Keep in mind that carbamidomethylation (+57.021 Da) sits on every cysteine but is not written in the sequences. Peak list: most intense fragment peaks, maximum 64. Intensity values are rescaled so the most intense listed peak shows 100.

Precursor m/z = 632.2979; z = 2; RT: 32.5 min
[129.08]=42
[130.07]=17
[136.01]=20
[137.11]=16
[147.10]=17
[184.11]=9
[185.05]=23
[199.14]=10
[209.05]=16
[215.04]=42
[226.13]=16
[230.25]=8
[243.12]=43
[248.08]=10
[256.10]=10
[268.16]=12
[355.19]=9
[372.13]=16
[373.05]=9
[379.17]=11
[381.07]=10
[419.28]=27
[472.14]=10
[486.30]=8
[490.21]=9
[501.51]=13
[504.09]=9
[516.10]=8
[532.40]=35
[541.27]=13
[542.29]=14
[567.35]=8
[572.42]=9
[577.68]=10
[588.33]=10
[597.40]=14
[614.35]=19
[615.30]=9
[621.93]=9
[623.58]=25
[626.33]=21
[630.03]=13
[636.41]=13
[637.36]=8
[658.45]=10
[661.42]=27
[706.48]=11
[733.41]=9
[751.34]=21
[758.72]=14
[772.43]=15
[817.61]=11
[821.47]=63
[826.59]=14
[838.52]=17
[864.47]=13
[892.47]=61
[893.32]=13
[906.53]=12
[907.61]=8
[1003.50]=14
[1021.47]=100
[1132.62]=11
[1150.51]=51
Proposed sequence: IEEACEIYAR[+10.0083] (99%)
PTMs: a heavy SILAC label on R10; Chemical formula: C47[13C]6H84N10[15N]4O19S; Calculated mass: 1262.5841 Da; Error: -2.2 ppm; Explained intensity: 48%; Backbone bonds with an ion: 9 of 9; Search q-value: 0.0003; Protein: Alpha-soluble NSF attachment protein (NAPA, P54920); Measured neutral mass: 1262.581 Da; Order not shown by the fragments: none
Peak labels:
136.01	immonium Y
185.05	y1
215.04	a2
243.12	b2
256.10	y2
372.13	b3
419.28	y3
532.40	y4
623.58	precursor-18^2+
661.42	y5
821.47	y6
892.47	y7
893.32	y7 isotope
1003.50	y8-18
1021.47	y8
1150.51	y9

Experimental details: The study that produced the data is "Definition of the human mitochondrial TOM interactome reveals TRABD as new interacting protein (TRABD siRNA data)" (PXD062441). Sample origin: Homo sapiens. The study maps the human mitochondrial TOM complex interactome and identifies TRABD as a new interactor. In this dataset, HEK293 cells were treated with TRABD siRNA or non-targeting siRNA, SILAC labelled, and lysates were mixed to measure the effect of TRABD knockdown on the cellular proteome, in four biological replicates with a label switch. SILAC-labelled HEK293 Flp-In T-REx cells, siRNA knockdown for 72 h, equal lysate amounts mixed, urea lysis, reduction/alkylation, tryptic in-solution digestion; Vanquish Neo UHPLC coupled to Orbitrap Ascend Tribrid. Conditions of this sample: strain: HEK293 Flp-In T-REx; material: whole cell lysate; medium: SILAC DMEM high glucose with 10% dialyzed FBS; time: 72 h after siRNA transfection; silac mix: TRABD siRNA versus non-targeting siRNA. The peptides result from digestion with trypsin. MS/MS on Orbitrap Ascend, fragmentation by HCD. MS2 resolution: low (0.5 m/z tolerance).